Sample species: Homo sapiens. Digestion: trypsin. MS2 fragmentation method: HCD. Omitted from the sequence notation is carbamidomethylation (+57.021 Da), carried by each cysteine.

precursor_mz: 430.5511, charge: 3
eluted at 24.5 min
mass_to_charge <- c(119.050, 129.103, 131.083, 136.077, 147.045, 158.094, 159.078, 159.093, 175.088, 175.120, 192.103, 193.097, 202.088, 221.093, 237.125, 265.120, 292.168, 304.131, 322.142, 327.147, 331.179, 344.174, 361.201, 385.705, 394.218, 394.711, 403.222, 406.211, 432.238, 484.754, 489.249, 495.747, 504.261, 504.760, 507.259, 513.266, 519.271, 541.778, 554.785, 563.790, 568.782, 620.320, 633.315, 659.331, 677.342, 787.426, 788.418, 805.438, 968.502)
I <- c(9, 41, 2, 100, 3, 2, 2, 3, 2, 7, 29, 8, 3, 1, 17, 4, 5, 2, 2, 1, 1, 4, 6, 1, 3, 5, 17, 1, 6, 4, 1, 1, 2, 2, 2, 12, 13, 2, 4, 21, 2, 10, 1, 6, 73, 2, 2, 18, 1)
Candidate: YTGYKGTSAWR, very strong
Elemental formula: C59H84N16O17 | Cleavages seen: 10 of 10 | Protein: ERO1-like protein beta (ERO1B, Q86YB8) | Residues: 187-197 | Protein's organism: Homo sapiens | Neutral mass: 1288.631 Da | Order not fixed by the main ion series: none
Peak assignments:
int. TG-28 131.083
Y immonium 136.077
y1-17 158.094
int. TG 159.078
W immonium 159.093
y1 175.120
int. GY-28 193.097
int. GY 221.093
a2 237.125
b2 265.120
int. YK 292.168
b3-18 304.131
b3 322.142
y2-17 344.174
y2 361.201
y7-18^2 394.218
y7-17^2 394.711
y7^2 403.222
int. GYKG 406.211
y3 432.238
y8^2 484.754
y9-18^2 504.261
y9-18^2 iso1 504.760
y9^2 513.266
y4 519.271
y10-18^2 554.785
y10^2 563.790
y5 620.320
y6-18 659.331
y6 677.342
y7-18 787.426
y7-17 788.418
y7 805.438
y8 968.502